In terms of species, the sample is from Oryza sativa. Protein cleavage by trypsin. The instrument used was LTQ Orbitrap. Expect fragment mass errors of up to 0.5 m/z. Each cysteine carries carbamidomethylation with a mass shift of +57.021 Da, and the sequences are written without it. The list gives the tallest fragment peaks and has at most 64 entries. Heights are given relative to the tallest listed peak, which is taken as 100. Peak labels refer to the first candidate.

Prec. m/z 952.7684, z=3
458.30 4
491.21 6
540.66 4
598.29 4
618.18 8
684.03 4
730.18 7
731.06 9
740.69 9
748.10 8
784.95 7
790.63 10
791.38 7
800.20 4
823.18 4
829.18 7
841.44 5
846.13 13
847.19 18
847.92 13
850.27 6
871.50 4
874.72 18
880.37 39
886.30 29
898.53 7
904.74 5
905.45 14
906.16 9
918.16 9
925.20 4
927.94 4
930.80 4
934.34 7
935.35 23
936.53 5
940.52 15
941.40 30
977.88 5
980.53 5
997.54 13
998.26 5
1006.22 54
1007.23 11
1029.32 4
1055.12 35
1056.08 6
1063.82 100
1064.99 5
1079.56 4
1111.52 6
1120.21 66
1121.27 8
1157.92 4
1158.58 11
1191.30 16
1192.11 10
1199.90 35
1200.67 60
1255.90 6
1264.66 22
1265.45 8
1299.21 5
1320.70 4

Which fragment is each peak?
{"y6": 598.29, "y10": 980.53, "y11 +V": 1079.56, "y14^2 +TSV": 684.03, "y16^2 +VN": 790.63, "y17^2 +D": 847.92, "y18^2 +D": 905.45, "y20^2 +NS": 1006.22, "y21^2 +D": 1063.82, "y22^2 +L": 1120.21, "y23^2 +C": 1199.90, "y24^2 +E": 1264.66, "y25^3 +Q": 886.30, "b4": 458.30, "b5 +C": 618.18, "b6 +L": 731.06, "b7 +D": 846.13, "y23-18^2": 1191.30, "b9-18": 1029.32, "b16-18^2 or y25-18^3": 880.37}

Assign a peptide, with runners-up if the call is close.
AEQECLDNSDDVNTSVVSSHAPLSGPK
Match probability: 0.99

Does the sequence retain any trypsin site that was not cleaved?
None were missed.